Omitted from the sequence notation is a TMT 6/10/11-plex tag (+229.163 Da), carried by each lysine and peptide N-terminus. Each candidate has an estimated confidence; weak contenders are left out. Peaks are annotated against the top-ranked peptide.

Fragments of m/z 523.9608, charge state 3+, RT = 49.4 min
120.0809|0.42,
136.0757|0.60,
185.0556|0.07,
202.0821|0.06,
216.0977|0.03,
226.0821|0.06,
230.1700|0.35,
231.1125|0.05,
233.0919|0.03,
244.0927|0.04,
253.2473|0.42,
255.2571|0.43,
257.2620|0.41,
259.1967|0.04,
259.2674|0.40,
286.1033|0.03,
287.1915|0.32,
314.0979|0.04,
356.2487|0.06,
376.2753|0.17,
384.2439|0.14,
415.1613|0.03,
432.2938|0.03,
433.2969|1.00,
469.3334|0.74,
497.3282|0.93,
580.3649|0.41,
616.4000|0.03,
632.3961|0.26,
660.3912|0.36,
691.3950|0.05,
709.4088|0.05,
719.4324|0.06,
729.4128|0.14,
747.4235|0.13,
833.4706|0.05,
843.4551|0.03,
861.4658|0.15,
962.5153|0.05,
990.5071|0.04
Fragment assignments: 376.2753 [y1], 433.2969 [y2], 580.3649 [y3], 709.4088 [y4], 287.1915 [b1], 384.2439 [b2], 497.3282 [b3], 660.3912 [b4], 747.4235 [b5], 861.4658 [b6], 990.5071 [b7], 691.3950 [y4-H2O], 729.4128 [b5-H2O], 843.4551 [b6-H2O], 259.1967 [a1], 356.2487 [a2], 469.3334 [a3], 632.3961 [a4], 719.4324 [a5], 833.4706 [a6], 962.5153 [a7], 202.0821 [SN internal], 216.0977 [NE-CO internal], 226.0821 [NE-H2O internal], 244.0927 [NE internal], 120.0809 [F immonium], 136.0757 [Y immonium], 230.1700 [whole tag]
Call: GPIYSNEFGK - firm
PTMs: only the fixed ones
Chemical formula: C67[13C]8H114N14[15N]2O20
Calculated mass: 1568.8604 Da
Precursor error: +0.1 ppm
Share of listed intensity explained: 77%
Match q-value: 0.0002
Residues the ladder does not order: none

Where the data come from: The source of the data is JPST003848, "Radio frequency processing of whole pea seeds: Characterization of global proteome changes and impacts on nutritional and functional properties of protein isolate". Taxonomy: Lathyrus oleraceus subsp. oleraceus. Conditions of this sample: material: seed protein isolate. Protein digestion was performed with trypsin. Analysis was carried out on Q Exactive.